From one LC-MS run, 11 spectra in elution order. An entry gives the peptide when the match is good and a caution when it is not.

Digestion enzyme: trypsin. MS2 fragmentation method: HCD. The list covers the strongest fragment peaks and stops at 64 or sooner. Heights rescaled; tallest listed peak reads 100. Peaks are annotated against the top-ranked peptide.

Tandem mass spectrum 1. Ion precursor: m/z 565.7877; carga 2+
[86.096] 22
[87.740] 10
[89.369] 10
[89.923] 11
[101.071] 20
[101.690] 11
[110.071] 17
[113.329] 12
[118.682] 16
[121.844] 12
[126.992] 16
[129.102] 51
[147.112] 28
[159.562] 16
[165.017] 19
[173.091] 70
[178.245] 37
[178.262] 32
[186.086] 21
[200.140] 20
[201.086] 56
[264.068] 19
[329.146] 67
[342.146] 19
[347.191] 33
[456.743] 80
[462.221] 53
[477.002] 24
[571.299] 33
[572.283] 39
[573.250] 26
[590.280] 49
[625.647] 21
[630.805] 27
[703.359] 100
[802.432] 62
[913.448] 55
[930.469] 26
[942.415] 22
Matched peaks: y1 147.112, y3 347.191, y4 462.221, y5 590.280, y6 703.359, y7 802.432, b2 201.086, b3 329.146, y1-18 129.102, y5-17 573.250, y8-17 913.448, y8-18(2+) 456.743, a2 173.091, immonium L/I 86.096, immonium Q 101.071
Best hit: AEQVLQN(+0.98)AEK
Posterior probability: 98%
Also possible: nothing close
Chemical formula: C47H79N13O19; Calculated monoisotopic mass: 1129.5615 Da; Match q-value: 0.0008; Order not shown by the fragments: A1-E2, A8-E9

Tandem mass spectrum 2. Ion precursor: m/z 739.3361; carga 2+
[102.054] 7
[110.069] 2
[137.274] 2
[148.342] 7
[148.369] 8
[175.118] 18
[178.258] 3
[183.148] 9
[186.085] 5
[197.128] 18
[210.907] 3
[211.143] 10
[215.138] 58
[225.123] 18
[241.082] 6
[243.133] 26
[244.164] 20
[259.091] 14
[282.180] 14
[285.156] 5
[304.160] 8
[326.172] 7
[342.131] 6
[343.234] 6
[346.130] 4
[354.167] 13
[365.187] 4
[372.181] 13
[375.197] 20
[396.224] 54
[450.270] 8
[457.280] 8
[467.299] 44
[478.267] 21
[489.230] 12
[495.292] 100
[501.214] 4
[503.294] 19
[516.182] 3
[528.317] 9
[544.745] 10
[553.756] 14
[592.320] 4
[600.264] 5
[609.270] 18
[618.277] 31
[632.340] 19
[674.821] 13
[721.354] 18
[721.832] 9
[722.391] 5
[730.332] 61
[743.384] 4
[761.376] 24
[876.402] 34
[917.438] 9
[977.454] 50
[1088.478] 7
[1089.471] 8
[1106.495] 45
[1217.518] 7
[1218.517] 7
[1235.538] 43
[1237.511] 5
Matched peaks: y1 175.118, y2 304.160, y3 375.197, y4 503.294, y5 632.340, y6 761.376, y7 876.402, y8 977.454, y8(2+) 489.230, y9 1106.495, y9(2+) 553.756, y10 1235.538, y10(2+) 618.277, y11(2+) 674.821, b2 243.133, b3 372.181, b4 501.214, y9-18 1088.478, y9-17 1089.471, y9-18(2+) 544.745, y10-18 1217.518, y10-17 1218.517, y10-18(2+) 609.270, b2-18 225.123, b3-18 354.167, a1 102.054, a2 215.138, precursor-18(2+) 730.332, int. EE-18 241.082, int. EE 259.091
Best hit: ELEETDEEKAER
Posterior probability: 99%
Also possible: nothing close
Chemical formula: C59H96N16O28; Calculated monoisotopic mass: 1476.6580 Da; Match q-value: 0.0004; Order not shown by the fragments: none

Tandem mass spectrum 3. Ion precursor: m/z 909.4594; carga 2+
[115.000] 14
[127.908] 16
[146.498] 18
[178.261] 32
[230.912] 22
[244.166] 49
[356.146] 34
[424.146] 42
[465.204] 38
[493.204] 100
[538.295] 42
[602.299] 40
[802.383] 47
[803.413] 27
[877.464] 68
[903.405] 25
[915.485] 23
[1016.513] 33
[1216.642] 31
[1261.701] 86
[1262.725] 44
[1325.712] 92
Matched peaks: y2 244.166, y5 602.299, y7 802.383, y9 1016.513, y12 1325.712, b3 356.146, b4 493.204, b8 915.485, b11 1216.642, precursor-64(2+) 877.464
Best hit: PEEHPVLLTEAPM(+15.99)NPK
Posterior probability: 90%
Also possible: nothing close
Chemical formula: C80H128N20O26S; Calculated monoisotopic mass: 1816.9029 Da; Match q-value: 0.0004; Order not shown by the fragments: P1-E3, P5-L7, E10-A11, P12-N14, P15-K16

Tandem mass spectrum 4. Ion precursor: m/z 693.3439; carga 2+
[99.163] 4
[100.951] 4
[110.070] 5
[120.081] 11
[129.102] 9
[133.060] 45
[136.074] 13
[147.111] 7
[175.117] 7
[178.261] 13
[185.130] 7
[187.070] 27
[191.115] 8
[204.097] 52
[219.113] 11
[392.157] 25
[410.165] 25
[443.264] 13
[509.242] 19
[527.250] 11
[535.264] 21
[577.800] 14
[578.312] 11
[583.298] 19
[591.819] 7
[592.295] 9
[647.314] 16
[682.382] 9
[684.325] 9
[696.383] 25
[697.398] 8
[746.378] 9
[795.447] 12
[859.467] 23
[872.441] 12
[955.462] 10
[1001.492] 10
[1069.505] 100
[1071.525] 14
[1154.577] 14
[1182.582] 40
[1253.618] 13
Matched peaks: y1 133.060, y2 204.097, b2 219.113, b5 583.298, b6 696.383, b9 955.462, b11 1069.505, b11(2+) 535.264, b12 1182.582, b13 1253.618, y2-17 187.070, a2 191.115, int. LA 185.130, immonium H 110.070, immonium F 120.081
Best hit: FAVQHISGDGGLAN
Posterior probability: 99%
Also possible: nothing close
Chemical formula: C60H92N18O20; Calculated monoisotopic mass: 1384.6735 Da; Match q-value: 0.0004; Order not shown by the fragments: F1-A2, V3-H5, S7-D9

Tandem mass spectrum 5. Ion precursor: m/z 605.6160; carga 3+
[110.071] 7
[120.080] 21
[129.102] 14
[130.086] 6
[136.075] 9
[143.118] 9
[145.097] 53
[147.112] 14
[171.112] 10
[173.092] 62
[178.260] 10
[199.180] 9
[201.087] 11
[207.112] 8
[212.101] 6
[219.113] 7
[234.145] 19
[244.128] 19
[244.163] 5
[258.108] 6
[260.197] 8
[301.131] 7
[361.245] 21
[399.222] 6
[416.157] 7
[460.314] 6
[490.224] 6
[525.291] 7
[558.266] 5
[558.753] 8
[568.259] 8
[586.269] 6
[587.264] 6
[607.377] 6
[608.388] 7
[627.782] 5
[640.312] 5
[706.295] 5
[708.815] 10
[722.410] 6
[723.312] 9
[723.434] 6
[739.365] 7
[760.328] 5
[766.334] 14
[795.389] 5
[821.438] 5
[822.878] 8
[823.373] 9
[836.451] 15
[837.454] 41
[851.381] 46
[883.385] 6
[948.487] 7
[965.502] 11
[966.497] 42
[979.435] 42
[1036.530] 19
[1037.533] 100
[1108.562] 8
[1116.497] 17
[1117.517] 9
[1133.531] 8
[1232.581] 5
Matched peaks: y1 147.112, y2 234.145, y8 979.435, y8(2+) 490.224, y9 1116.497, y9(2+) 558.753, y11(2+) 708.815, y12(2+) 766.334, y13(2+) 822.878, y14(2+) 851.381, b2 171.112, b4 399.222, y1-18 129.102, y1-17 130.086, y3-18(2+) 173.092, a2 143.118, int. DYH 416.157, immonium H 110.071, immonium F 120.080, immonium Y 136.075, y13(2+) isotope 823.373
Best hit: IGLDYHHPDFEQESK
Posterior probability: 99%
Also possible: nothing close
Chemical formula: C81H115N21O27; Calculated monoisotopic mass: 1813.8271 Da; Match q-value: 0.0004; Order not shown by the fragments: Y5-H6, P8-E13

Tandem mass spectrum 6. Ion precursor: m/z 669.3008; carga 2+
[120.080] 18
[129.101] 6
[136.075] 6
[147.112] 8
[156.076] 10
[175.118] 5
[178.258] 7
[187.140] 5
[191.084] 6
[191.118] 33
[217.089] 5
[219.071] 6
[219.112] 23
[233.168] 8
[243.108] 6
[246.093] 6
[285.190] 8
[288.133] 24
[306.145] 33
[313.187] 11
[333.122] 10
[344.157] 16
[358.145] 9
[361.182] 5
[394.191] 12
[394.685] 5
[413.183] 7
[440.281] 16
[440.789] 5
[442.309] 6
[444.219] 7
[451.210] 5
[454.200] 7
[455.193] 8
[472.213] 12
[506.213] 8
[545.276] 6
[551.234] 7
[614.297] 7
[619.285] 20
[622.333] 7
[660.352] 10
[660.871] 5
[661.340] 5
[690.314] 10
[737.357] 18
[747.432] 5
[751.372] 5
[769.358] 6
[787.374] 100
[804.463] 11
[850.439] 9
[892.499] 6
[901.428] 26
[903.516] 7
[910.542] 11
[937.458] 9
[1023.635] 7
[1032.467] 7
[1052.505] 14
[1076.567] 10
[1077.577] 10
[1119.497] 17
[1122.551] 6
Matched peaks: y1 156.076, y2 243.108, y3 344.157, y4 472.213, y5 619.285, y6 690.314, y7 787.374, y7(2+) 394.191, y8 901.428, y8(2+) 451.210, y9 1032.467, y10 1119.497, b2 219.112, b3 306.145, b5 551.234, y4-18 454.200, y4-17 455.193, y7-18 769.358, b3-18 288.133, a2 191.118, int. MN 246.093, int. SMN 333.122, int. PAFQT 545.276, immonium F 120.080
Best hit: AFSMNPAFQTSH
Posterior probability: 99%
Also possible: nothing close
Chemical formula: C59H84N16O18S; Calculated monoisotopic mass: 1336.5870 Da; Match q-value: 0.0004; Order not shown by the fragments: A1-F2

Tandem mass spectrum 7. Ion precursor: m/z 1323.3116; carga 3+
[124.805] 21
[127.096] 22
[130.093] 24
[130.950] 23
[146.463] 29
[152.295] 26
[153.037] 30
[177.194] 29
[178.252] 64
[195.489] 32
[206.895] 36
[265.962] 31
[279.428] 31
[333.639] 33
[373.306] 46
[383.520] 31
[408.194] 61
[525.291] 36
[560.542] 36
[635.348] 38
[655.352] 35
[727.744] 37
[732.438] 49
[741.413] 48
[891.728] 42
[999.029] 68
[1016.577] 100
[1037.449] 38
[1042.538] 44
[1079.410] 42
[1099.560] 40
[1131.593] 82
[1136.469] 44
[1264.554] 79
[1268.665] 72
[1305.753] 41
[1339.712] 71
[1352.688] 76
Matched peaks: y7 732.438, y10 1016.577, y11 1131.593, y12 1268.665, y13 1339.712, y19(2+) 999.029, y20(2+) 1042.538, y21(2+) 1099.560, y25(2+) 1352.688, b12 1136.469, b13 1264.554, int. PFY 408.194
Best hit: YPTAGSSANSEAQPFYVNSPYGINLAHN(+0.98)GNLVNTASLK
Posterior probability: 90%
Also possible: nothing close
Chemical formula: C175H263N47O59; Calculated monoisotopic mass: 3966.9024 Da; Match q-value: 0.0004; Order not shown by the fragments: Y1-A12, P14-V17, P20-L25, G29-L31, V32-K38

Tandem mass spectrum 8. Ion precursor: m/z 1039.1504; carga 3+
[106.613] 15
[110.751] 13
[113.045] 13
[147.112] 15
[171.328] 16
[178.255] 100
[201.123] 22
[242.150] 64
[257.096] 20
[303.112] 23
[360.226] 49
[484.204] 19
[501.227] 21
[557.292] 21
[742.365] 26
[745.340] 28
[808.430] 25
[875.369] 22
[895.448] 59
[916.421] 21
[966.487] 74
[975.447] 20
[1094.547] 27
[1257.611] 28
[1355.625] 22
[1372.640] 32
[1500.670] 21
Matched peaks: y1 147.112, y3 360.226, y7 808.430, y8 895.448, y9 966.487, y10 1094.547, y11 1257.611, y12 1372.640, y13 1500.670, b2 242.150, b5 557.292, b7 742.365, b12-18 1355.625, int. IS 201.123, int. C[+71.0371]Q 303.112, int. PTMC[+71.0371]QL 745.340
Best hit: LQISDGQPTMC[+71.0371]QLEQDYQASDFSVNVK
Posterior probability: 90%
Also possible: nothing close

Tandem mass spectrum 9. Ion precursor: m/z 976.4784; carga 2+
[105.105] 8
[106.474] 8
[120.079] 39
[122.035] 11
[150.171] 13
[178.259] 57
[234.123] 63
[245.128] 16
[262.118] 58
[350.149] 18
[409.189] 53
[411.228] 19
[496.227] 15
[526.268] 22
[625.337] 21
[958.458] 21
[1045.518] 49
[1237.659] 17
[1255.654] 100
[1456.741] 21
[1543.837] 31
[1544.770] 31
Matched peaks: y3 411.228, y9 1045.518, y11 1255.654, y13 1456.741, b2 262.118, b3 409.189, b4 496.227, y11-18 1237.659, a2 234.123, immonium F 120.079
Best hit: NFFSSNPISSFVVDTYK
Posterior probability: 85%
Also possible: nothing close
Chemical formula: C91H130N20O28; Calculated monoisotopic mass: 1950.9363 Da; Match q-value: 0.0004; Order not shown by the fragments: N1-F2, S5-N6, P7-I8, S9-D14, T15-K17

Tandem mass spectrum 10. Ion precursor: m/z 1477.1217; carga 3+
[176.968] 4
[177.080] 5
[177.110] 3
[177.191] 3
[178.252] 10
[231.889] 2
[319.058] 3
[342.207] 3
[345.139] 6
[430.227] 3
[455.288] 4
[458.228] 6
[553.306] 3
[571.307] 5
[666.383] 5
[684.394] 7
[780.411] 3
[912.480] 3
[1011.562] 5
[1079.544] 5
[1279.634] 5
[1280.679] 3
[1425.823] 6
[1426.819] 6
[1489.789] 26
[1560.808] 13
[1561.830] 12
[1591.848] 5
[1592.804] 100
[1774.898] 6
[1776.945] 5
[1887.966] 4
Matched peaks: -
Best hit: none found

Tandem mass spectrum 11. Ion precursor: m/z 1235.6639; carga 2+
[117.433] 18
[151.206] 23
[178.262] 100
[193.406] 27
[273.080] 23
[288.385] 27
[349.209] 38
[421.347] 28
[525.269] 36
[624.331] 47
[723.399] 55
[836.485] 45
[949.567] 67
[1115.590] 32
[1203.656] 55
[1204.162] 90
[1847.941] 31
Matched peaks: y3 349.209, y10 1115.590, b5 525.269, b6 624.331, b7 723.399, b8 836.485, b9 949.567, precursor-64(2+) 1203.656, precursor-64(2+) isotope 1204.162
Best hit: PPTTQVVLLSATM(+15.99)PNDVLEVTTK
Posterior probability: 90%
Also possible: nothing close
Chemical formula: C108H184N26O37S; Calculated monoisotopic mass: 2469.3036 Da; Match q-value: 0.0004; Order not shown by the fragments: P1-Q5, S10-M13, P14-V20, T21-K23